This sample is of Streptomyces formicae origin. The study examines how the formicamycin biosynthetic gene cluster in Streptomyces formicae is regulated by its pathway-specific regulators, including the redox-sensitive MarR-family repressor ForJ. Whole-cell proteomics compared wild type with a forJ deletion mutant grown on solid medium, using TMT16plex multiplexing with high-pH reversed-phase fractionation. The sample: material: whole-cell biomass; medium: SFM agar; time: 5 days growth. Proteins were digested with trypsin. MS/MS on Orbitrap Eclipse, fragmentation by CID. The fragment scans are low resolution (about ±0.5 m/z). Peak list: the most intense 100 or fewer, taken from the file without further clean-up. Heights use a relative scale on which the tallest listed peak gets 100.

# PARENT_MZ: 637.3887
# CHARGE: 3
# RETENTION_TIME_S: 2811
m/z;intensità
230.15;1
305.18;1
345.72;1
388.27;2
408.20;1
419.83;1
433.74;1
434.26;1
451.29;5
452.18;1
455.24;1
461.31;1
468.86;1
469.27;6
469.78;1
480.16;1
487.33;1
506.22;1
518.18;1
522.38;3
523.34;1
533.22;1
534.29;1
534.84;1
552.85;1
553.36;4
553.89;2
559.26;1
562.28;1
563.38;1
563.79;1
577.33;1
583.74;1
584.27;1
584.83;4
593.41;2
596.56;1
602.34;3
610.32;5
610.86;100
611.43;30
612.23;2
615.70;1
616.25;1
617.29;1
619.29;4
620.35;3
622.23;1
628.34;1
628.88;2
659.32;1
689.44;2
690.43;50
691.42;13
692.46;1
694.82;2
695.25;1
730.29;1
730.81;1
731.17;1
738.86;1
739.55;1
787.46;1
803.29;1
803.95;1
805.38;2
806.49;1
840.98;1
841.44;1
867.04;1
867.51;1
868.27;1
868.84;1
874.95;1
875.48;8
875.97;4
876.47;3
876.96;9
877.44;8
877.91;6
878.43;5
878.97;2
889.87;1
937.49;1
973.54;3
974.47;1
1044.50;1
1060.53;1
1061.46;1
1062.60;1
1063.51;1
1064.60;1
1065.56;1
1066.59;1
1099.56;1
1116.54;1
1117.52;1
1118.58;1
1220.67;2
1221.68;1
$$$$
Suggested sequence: (tmtpro)-EK(tmtpro)APADPAAK(tmtpro)
ID confidence: confident
Also possible: n/a
Modified residues: a TMTpro tag on the N-terminus, a TMTpro tag on K2 and a TMTpro tag on K10
Monoisotopic mass: 1909.1454 Da
Error: -0.6 ppm
Bond coverage: 5 of 9
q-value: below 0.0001
Stretches of unproven order: E1-A3, P4-A5, P7-A8
Identified fragments: 610.86 b6++; 690.43 y4; 691.42 y4 isotope; 469.27 b3++; 451.29 y1; 553.36 b5++; 522.38 y2; 973.54 y7; 1220.67 b6; 974.47 y7 isotope; 1221.68 b6 isotope; 452.18 y1 isotope; 523.34 y2 isotope